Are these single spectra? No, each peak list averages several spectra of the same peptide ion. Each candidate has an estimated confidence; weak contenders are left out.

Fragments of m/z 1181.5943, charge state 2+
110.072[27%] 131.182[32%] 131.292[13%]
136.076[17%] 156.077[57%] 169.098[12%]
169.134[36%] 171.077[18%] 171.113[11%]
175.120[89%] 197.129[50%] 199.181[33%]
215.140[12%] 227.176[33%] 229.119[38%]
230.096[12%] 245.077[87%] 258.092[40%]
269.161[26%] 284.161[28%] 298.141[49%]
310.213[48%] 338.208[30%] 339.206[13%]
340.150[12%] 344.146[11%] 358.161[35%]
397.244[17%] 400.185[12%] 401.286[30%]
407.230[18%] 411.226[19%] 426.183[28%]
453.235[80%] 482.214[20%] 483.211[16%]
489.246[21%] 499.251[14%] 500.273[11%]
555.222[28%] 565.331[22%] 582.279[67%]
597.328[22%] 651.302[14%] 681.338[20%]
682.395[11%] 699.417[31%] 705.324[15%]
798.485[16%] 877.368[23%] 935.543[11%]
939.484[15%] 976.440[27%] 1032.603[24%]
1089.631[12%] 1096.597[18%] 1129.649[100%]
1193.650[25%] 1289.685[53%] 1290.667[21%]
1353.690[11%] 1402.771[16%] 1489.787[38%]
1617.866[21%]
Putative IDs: {"LLTSPVLYN(+0.98)GN(+0.98)LVVGDSEGYLH": "90%"}
Modifications: deamidation on N9 and deamidation on N11
Elemental formula: C107H164N24O36
Monoisotopic mass: 2361.1740 Da
Intensity explained: 19%
Protein: Outer membrane protein assembly factor BamB (bamB, P77774)
Organism: Escherichia coli
Order taken from the database: T3-V13, G15-D16, S17-E18, G19-Y20
Ions assigned:
156.077,y1
269.161,y2
489.246,y4
705.324,y6
877.368,y8
976.440,y9
227.176,b2
310.213,b3-H2O
397.244,b4-H2O
199.181,a2
110.072,immonium H
136.076,immonium Y

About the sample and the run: In terms of species, the sample is from Escherichia coli. Fragmentation technique: HCD.